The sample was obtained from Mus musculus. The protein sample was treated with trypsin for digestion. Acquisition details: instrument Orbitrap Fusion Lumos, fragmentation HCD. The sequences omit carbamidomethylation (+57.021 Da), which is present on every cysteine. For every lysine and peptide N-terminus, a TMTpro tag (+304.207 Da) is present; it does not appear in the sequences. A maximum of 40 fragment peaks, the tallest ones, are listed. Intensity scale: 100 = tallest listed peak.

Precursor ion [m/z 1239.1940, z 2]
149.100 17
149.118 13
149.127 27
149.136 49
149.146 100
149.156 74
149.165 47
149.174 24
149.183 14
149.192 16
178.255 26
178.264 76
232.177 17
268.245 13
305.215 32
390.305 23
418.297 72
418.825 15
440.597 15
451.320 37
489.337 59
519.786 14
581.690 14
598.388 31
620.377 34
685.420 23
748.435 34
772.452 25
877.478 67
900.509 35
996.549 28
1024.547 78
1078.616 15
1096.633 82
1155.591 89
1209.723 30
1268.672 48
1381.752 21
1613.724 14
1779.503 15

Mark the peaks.
y1 +K 451.320
y2 +F 598.388
y3 +S 685.420
y4 +S 772.452
y6 +GA 900.509
y8 +PV 1096.633
y9 +L 1209.723
b1 +L 418.297
b2 +A 489.337
b3 +M 620.377
b4 +Q 748.435
b5 +E 877.478
b6 +F 1024.547
b7 +M 1155.591
b8 +I 1268.672
b9 +L 1381.752
y8-H2O 1078.616
a1 390.305
a6 996.549
cleaved tag 305.215

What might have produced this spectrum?
LAMQEFMILPVGASSFK
Confidence in the match: confident